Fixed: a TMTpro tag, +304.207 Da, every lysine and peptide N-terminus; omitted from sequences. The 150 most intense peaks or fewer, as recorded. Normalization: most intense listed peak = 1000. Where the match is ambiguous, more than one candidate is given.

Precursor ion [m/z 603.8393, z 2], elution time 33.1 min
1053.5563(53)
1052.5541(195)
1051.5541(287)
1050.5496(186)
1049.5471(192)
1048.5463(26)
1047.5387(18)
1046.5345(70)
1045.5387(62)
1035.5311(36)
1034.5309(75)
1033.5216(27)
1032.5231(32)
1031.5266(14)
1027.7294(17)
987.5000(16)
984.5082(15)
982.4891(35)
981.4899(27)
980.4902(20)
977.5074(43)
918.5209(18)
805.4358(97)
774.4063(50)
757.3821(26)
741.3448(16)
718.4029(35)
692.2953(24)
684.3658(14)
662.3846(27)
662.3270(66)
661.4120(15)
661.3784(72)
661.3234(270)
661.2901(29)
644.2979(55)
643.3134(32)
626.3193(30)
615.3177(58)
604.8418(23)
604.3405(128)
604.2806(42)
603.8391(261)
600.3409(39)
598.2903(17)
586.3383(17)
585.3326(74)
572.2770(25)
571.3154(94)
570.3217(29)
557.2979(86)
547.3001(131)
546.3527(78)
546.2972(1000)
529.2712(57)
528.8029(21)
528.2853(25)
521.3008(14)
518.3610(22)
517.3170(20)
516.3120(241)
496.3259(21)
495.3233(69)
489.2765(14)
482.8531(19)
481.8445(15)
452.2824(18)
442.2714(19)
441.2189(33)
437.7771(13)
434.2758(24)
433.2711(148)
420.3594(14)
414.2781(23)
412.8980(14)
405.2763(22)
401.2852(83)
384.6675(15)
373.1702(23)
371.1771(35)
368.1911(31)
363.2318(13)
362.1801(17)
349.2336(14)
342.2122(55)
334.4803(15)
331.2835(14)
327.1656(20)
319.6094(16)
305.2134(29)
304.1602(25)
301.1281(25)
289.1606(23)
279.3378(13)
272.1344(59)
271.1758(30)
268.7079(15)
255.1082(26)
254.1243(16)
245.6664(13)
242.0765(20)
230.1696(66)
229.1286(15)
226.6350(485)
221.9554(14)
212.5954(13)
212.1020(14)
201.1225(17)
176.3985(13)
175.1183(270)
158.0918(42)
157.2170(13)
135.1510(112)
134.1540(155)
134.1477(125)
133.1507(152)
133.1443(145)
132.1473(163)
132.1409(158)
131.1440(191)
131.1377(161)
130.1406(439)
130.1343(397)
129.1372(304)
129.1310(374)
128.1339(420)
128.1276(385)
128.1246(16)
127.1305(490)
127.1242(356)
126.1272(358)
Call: QIDGSLNR
How sure: 0.99
Monoisotopic mass: 1205.6689 Da; Bond coverage: 7 of 7; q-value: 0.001; Residues whose order the peaks leave open: none
What each peak is: 126.1272 -> tag reporter, 127.1242 -> tag reporter, 127.1305 -> tag reporter, 128.1246 -> tag reporter, 128.1276 -> tag reporter, 128.1339 -> tag reporter, 129.1310 -> tag reporter, 129.1372 -> tag reporter, 130.1343 -> tag reporter, 130.1406 -> tag reporter, 131.1377 -> tag reporter, 131.1440 -> tag reporter, 132.1409 -> tag reporter, 132.1473 -> tag reporter, 133.1443 -> tag reporter, 133.1507 -> tag reporter, 134.1477 -> tag reporter, 134.1540 -> tag reporter, 135.1510 -> tag reporter, 158.0918 -> y1-17, 175.1183 -> y1, 201.1225 -> internal-SL, 272.1344 -> y2-17, 289.1606 -> y2, 305.2134 -> tag ion, 373.1702 -> internal-IDGS, 405.2763 -> a1, 433.2711 -> b1, 434.2758 -> b1 13C, 489.2765 -> y4, 518.3610 -> a2, 528.2853 -> y5-18, 529.2712 -> y5-17, 546.2972 -> y5, 546.3527 -> b2, 547.3001 -> y5 13C, 603.8391 -> precursor^2+, 604.3405 -> precursor^2+ 13C, 604.8418 -> precursor^2+ 13C2, 643.3134 -> y6-18, 644.2979 -> y6-17, 661.3234 -> y6, 661.3784 -> b3, 662.3270 -> y6 13C, 662.3846 -> b3 13C, 718.4029 -> b4, 757.3821 -> y7-17, 774.4063 -> y7, 805.4358 -> b5, 918.5209 -> b6

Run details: The analysed material came from Mus musculus. The sample: material: tibialis anterior muscle; fraction: 54. The protease here was trypsin. The peptide ions were fragmented by HCD; the mass spectrometer was Orbitrap Exploris 480.